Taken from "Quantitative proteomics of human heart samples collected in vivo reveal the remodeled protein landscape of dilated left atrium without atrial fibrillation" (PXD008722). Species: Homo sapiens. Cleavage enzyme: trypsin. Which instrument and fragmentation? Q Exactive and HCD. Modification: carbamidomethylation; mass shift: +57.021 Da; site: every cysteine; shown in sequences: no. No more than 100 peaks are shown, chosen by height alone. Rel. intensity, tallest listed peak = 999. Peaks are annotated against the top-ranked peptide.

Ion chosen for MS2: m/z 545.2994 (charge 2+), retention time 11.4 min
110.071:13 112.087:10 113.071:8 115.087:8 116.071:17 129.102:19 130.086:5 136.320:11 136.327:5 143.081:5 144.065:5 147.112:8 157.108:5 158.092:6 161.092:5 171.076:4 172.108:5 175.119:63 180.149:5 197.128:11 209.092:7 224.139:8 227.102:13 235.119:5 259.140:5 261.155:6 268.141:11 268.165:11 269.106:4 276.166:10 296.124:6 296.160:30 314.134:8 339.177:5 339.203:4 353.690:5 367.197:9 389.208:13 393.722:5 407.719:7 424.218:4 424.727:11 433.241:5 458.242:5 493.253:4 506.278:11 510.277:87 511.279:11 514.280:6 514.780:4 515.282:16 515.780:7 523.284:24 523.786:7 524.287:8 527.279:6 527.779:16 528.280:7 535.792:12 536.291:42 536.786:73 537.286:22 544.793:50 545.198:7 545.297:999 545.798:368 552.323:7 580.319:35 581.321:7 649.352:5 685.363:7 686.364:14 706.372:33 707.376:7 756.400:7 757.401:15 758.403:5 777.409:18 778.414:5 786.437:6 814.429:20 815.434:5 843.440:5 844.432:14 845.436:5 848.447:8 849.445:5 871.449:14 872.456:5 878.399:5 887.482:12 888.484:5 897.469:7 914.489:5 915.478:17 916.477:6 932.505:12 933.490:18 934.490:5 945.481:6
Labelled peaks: y1 +R (175.12); y2 +T (276.17); y4 +PH (510.28); y8²⁺ (433.24); b3 +[-17.0265]-QLA (296.16); b4 +A (367.20); b5 +G (424.22); b6 +R (580.32); b8 +PH (814.43); b8²⁺ (407.72); b9 +T (915.48); b9²⁺ (458.24); y1-H2O (157.11); y1-NH3 (158.09); y2-NH3 (259.14); y4-NH3 (493.25); y5-NH3 (649.35); y6-NH3 (706.37); y6-NH3²⁺ (353.69); y7-NH3 (777.41); y7-NH3²⁺ (389.21); y8-NH3 (848.45); y8-NH3²⁺ (424.73); b9-H2O (897.47); a2 (197.13); a3 (268.17); a4 (339.20); a6 (552.32); a8 (786.44); a9 (887.48); p-H2O²⁺ (536.29); p-NH3²⁺ (536.79); p²⁺ (545.30); int(AA-CO) (115.09); int(AA) (143.08); int(PH) (235.12); H immonium (110.07); R-NH3 immonium (112.09); y4+i (511.28); p-NH3²⁺+i (537.29); p²⁺+i (545.80); b6+i (581.32); y6-NH3+i (707.38); y7-NH3+i (778.41); b8+i (815.43); y8-NH3+i (849.45); a9+i (888.48); b9+i (916.48)
Best candidate: [-17.0265]-QLAAGRPHTR
Confidence: 0.99
Alternative assignments: n/a
Mods: cyclisation to pyroglutamate on the N-terminus
Chemical formula: C46H76N18O13
Theoretical neutral mass: 1088.5839 Da
Mass error: +0.3 ppm
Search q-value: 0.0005
Organism: Homo sapiens
Precursor neutral mass: 1088.584 Da